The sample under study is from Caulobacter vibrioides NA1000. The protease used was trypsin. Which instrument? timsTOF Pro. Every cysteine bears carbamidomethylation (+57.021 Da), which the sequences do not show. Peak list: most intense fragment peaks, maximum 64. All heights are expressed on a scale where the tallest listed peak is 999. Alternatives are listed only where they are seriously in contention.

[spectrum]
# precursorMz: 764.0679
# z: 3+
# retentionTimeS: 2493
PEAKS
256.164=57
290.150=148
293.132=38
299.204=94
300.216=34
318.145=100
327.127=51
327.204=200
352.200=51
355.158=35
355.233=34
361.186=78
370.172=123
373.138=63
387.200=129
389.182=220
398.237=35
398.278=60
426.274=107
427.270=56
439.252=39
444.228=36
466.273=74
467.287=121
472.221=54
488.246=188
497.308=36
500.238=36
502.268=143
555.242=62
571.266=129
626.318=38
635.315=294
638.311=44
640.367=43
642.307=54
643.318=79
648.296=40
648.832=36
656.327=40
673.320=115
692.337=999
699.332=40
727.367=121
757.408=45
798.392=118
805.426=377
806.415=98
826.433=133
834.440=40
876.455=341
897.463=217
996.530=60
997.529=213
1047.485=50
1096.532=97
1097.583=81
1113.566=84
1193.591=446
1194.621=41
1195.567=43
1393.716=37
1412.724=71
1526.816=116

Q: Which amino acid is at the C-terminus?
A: Arginine [R].

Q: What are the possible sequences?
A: AVGVVVDDAAVTPGYAIGFTPDR
Confidence: 90%

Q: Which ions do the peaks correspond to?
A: 256.164 VGV internal | 290.150 y2 | 318.145 PGY internal | 327.204 b4 | 355.233 VGVV internal | 370.172 y3-NH3 | 373.138 DDAA internal | 387.200 y3 | 389.182 PGYA internal | 398.278 a5 | 426.274 b5 | 488.246 y4 | 502.268 PGYAI internal | 635.315 y5 | 640.367 b7 | 692.337 y6 | 805.426 y7 | 826.433 b9 | 876.455 y8 | 897.463 b10 | 996.530 b11 | 1096.532 y10 | 1097.583 b12 | 1193.591 y11 | 1194.621 b13 | 1393.716 y13

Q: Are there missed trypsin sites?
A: None present.

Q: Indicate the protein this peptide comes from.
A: Conserved membrane spanning protein (CCNA_01502, A0A0H3C885), residues 37 to 59.

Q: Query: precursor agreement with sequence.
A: Using the theoretical m/z of 764.0620, one obtains an error of +7.7 ppm.

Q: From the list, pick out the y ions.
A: y2, y3, y4, y5, y6, y7, y8, y10, y11 and y13.